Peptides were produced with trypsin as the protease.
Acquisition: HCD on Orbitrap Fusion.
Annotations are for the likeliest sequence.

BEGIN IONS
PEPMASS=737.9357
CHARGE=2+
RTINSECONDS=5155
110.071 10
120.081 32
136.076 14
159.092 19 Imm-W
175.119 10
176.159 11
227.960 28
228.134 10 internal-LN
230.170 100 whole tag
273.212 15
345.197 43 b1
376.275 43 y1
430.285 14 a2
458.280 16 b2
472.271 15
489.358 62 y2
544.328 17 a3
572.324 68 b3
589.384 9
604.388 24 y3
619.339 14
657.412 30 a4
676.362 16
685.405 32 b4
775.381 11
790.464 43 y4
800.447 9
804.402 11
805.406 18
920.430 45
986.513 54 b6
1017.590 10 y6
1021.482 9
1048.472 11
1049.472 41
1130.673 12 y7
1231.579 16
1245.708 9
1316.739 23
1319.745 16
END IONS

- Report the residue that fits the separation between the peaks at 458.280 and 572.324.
  A difference of 114.044 is observed; it matches asparagine (N), residue mass 114.043.

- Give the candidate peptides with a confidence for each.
  [TMT6plex]-DLNIWDLK[TMT6plex] (confidence 0.99)

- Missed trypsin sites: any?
  No missed sites.

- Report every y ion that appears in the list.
  y1, y2, y3, y4, y6 and y7.

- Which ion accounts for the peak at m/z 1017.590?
  The peak at m/z 1017.590 is assigned to y6, which represents the last 6 residues (NIWDLK), charge 1+.